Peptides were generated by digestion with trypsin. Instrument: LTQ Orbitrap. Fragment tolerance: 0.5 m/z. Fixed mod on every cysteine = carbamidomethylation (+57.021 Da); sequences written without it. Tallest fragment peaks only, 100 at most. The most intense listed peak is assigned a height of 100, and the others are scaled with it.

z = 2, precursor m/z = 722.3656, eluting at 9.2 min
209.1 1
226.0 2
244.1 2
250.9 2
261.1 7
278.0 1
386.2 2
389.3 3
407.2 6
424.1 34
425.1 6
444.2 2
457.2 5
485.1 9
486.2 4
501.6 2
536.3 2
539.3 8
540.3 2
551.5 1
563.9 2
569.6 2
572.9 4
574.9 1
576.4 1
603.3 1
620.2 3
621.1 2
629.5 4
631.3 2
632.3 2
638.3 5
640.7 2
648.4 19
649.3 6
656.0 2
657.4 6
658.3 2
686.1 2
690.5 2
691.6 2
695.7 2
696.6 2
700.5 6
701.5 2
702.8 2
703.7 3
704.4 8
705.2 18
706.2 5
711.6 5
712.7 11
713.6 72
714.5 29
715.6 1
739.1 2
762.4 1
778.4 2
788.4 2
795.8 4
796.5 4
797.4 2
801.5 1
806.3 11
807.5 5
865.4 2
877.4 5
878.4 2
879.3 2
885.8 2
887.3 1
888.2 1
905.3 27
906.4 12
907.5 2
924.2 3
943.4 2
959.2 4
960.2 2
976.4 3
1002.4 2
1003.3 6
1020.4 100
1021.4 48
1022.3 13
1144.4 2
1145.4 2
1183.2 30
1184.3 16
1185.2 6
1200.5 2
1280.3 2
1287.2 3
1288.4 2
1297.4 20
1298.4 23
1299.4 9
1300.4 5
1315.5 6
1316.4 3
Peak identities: 1020.4: b9, 713.6: precursor-H2O 2+, 1021.4: b9 13C, 424.1: y3, 1183.2: b10, 905.3: b8, 1297.4: b11, 648.4: b5, 705.2: b6, 1184.3: b10 13C, 906.4: b8 13C, 806.3: b7, 485.1: b4, 539.3: y4, 261.1: y2, 425.1: y3 13C, 1003.3: b9-NH3, 649.3: b5 13C, 407.2: y3-NH3, 638.3: y5, 807.5: b7 13C, 706.2: b6 13C, 457.2: a4, 877.4: a8, 959.2: y8, 796.5: y7, 797.4: y7 13C, 386.2: b3, 244.1: y2-NH3, 1002.4: b9-H2O, 540.3: y4 13C, 788.4: b7-H2O, 960.2: y8 13C
Candidates, best first:
#1 RTQVYGTVDYNK: 0.99
PTMs: none; Share of listed intensity explained: 67%; Bond coverage: 9 of 11; Measured neutral mass: 1442.717 Da; Order taken from the database: R1-Q3